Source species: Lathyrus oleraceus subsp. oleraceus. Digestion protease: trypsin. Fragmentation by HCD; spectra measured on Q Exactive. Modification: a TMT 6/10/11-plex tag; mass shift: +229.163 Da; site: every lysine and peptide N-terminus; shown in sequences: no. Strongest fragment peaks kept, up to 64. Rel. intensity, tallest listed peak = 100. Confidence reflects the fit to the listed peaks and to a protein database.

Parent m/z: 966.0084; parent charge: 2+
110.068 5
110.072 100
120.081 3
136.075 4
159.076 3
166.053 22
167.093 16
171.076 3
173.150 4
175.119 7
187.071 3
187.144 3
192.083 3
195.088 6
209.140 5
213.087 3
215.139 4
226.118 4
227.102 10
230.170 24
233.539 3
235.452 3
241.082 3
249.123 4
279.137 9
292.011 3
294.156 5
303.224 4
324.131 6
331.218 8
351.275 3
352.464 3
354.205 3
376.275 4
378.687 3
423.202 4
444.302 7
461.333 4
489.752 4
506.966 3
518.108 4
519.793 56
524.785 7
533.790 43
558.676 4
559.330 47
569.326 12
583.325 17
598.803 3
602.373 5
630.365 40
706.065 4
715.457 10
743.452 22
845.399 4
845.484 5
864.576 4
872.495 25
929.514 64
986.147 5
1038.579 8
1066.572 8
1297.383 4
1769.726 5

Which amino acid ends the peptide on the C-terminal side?
That is methionine (M).

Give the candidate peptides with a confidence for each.
- TLDAIEGHVLGESTLM(ox) (0.99)

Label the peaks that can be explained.
110.072 -> Imm-H; 159.076 -> internal DA-CO; 166.053 -> y1; 167.093 -> internal GH-CO; 187.071 -> internal DA; 195.088 -> internal GH; 215.139 -> y2-CH4SO; 230.170 -> whole tag; 279.137 -> y2; 294.156 -> internal GHV; 303.224 -> a1; 324.131 -> internal EGH; 331.218 -> b1; 423.202 -> internal EGHV; 444.302 -> b2; 524.785 -> b8-H2O²⁺; 533.790 -> b8²⁺; 559.330 -> b3; 583.325 -> b9²⁺; 602.373 -> a4; 630.365 -> b4; 715.457 -> a5; 743.452 -> b5; 872.495 -> b6; 929.514 -> b7; 1038.579 -> a8; 1066.572 -> b8